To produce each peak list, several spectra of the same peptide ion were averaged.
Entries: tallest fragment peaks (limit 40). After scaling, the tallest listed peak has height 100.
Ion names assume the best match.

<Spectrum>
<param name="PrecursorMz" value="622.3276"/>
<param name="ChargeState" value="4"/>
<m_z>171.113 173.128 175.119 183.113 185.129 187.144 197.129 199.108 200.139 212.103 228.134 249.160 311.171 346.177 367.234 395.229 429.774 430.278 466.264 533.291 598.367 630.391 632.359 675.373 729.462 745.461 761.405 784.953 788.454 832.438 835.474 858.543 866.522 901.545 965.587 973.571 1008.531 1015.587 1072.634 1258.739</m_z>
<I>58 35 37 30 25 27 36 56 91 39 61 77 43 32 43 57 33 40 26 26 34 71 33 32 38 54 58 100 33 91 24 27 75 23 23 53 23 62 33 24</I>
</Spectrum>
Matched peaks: 175.119 is y1; 249.160 is a2; 346.177 is b3-18; 430.278 is y4; 630.391 is y6; 729.462 is y7; 866.522 is y8; 965.587 is y9
Proposed peptides:
1. LYSIASSQAEVENEVHVTVGVVR	90%
Modified residues: none
Elemental formula: C108H176N30O37
Theoretical neutral mass: 2485.2813 Da
Bonds covered: 6 of 22
Source protein: Sulfite reductase [NADPH] flavoprotein alpha-component (cysJ, P38038)
Protein positions: 387-409
Organism: Escherichia coli

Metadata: The specimen is from Escherichia coli. MS/MS fragmentation: HCD.